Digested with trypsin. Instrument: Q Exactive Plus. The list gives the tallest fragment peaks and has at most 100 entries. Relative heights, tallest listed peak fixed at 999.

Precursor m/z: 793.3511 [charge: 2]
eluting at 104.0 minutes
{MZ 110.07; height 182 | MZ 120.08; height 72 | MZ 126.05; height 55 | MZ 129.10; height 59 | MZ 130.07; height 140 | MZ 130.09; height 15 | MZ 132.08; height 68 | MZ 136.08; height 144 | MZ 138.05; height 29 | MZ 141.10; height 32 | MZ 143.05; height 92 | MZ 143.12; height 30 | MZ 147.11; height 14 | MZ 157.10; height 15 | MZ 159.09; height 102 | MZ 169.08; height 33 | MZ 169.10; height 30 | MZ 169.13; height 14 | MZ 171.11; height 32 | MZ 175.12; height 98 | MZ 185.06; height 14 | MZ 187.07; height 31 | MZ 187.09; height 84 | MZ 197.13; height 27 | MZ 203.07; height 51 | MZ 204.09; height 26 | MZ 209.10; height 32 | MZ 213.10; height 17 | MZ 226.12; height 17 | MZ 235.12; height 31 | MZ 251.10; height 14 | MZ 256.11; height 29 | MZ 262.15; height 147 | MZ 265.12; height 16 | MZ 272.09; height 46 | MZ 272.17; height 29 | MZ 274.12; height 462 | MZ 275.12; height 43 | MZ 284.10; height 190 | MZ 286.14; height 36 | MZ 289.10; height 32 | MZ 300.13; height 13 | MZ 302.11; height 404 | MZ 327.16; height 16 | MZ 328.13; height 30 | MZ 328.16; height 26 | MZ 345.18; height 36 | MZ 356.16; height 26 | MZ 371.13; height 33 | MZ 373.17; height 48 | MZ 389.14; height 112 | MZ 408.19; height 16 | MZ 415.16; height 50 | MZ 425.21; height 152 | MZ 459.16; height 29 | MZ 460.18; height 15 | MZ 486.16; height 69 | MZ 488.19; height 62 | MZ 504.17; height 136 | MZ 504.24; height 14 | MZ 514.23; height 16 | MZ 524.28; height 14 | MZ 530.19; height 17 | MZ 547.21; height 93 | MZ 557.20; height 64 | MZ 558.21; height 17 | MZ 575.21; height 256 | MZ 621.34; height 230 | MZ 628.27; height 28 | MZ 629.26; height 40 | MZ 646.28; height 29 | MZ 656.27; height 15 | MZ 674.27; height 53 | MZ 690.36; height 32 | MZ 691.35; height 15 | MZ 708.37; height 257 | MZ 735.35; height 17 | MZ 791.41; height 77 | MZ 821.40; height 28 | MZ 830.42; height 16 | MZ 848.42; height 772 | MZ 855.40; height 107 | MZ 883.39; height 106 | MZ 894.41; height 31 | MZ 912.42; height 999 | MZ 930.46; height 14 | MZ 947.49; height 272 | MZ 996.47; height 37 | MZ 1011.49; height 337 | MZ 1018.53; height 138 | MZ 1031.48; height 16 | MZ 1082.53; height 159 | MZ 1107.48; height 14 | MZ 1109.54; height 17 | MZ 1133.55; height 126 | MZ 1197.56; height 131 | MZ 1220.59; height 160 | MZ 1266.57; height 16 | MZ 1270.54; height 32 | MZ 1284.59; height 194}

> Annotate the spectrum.
* 175.12 = y1
* 262.15 = y2
* 425.21 = y3
* 524.28 = y4
* 621.34 = y5
* 708.37 = y6
* 855.40 = y7
* 912.42 = y8
* 1011.49 = y9
* 1082.53 = y10
* 1197.56 = y11
* 1284.59 = y12
* 302.11 = b2
* 504.17 = b4
* 575.21 = b5
* 408.19 = y3-NH3
* 690.36 = y6-H2O
* 691.35 = y6-NH3
* 791.41 = y7-CH4SO
* 848.42 = y8-CH4SO
* 894.41 = y8-H2O
* 947.49 = y9-CH4SO
* 1018.53 = y10-CH4SO
* 1133.55 = y11-CH4SO
* 1220.59 = y12-CH4SO
* 1266.57 = y12-H2O
* 284.10 = b2-H2O
* 486.16 = b4-H2O
* 557.20 = b5-H2O
* 656.27 = b6-H2O
* 274.12 = a2
* 547.21 = a5
* 129.10 = int VG-CO
* 143.12 = int AV-CO
* 157.10 = int VG
* 169.13 = int PV-CO
* 171.11 = int AV
* 185.06 = int SD-H2O
* 187.07 = int DA
* 197.13 = int PV
* 203.07 = int SD
* 251.10 = int YS
* 286.14 = int DAV
* 373.17 = int SDAV
* 460.18 = int WSDA
* 136.08 = Imm-Y
* 159.09 = Imm-W

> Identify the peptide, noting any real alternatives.
DWSDAVGM(ox)SPVYSR [99%]

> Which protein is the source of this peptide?
Uncharacterized protein (5566895, A0A6I8T436), residues 54 to 67.

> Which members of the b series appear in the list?
b2, b4 and b5.

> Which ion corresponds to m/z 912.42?
m/z 912.42 = y8; the last 8 residues (GMSPVYSR), charge 1+.